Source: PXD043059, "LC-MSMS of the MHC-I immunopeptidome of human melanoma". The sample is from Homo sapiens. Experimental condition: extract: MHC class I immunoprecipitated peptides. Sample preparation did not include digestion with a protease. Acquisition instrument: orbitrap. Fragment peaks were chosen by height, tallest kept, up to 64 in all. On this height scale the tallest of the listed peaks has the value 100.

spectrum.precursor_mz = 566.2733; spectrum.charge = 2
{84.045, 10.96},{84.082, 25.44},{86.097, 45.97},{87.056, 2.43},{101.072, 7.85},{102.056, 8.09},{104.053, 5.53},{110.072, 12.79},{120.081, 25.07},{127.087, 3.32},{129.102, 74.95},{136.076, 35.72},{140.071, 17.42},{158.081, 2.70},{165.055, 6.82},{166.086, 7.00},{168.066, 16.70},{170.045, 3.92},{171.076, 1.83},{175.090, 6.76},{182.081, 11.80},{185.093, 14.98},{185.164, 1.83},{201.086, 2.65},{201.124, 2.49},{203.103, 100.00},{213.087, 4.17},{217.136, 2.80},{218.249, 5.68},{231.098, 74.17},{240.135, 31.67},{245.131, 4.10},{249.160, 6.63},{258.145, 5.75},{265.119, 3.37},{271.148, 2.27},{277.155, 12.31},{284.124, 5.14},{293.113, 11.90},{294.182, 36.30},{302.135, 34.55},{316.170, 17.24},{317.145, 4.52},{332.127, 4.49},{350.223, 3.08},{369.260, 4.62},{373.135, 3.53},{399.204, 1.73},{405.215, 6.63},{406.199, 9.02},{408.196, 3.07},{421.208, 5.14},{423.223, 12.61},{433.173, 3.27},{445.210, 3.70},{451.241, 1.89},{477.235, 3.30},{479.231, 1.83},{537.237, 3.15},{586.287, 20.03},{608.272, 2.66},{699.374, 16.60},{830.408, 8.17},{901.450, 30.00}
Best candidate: TEAMLYEKF - very strong, 99%
PTMs: none
Chemical formula: C52H78N10O16S
Matched intensity: 74%
Bonds covered: 7 of 8
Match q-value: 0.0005
Observed mass: 1130.532 Da
Order taken from the database: T1-E2
Peaks accounted for:
mz,ion
203.103,a2
231.098,b2
86.097,immonium L/I
294.182,y2
136.076,immonium Y
302.135,b3
240.135,internal EK-H2O
901.450,y7
84.082,immonium K-NH3
120.081,immonium F
586.287,y4
316.170,internal AML
699.374,y5
423.223,y3
277.155,y2-NH3
293.113,internal YE
84.045,immonium E-H2O
406.199,y3-NH3
830.408,y6
102.056,immonium E
166.086,y1
405.215,y3-H2O
258.145,internal EK
104.053,immonium M
421.208,internal YEK
284.124,b3-H2O
332.127,internal EAM
213.087,b2-H2O
245.131,internal ML
445.210,internal EAML
265.119,internal YE-CO
433.173,b4
537.237,internal MLYE
408.196,internal MLY
217.136,internal ML-CO
201.086,internal EA
479.231,internal AMLY